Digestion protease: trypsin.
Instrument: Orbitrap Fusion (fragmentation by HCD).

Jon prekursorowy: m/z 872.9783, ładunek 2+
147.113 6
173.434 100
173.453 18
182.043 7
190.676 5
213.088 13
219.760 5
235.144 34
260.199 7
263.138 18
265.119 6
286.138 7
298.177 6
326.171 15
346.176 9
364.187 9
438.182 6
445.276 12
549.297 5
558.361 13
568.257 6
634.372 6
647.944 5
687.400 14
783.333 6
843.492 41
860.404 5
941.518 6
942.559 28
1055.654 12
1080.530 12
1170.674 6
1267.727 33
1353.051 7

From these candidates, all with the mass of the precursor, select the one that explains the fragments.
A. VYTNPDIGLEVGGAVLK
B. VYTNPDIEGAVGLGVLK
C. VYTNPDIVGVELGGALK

C
Looking at matched b and y ions, we get 10 for A, 9 for B and 13 for C.

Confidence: near certain, 99%
Fragment assignments: y1 = 147.113; y2 = 260.199; y5 = 445.276; y6 = 558.361; y7 = 687.400; y9 = 843.492; y10 = 942.559; y11 = 1055.654; y12 = 1170.674; y13 = 1267.727; y13++ = 634.372; b2 = 263.138; b3 = 364.187; b3-H2O = 346.176; a2 = 235.144; internal PD = 213.088; internal YT = 265.119; internal GVE = 286.138; internal PDI = 326.171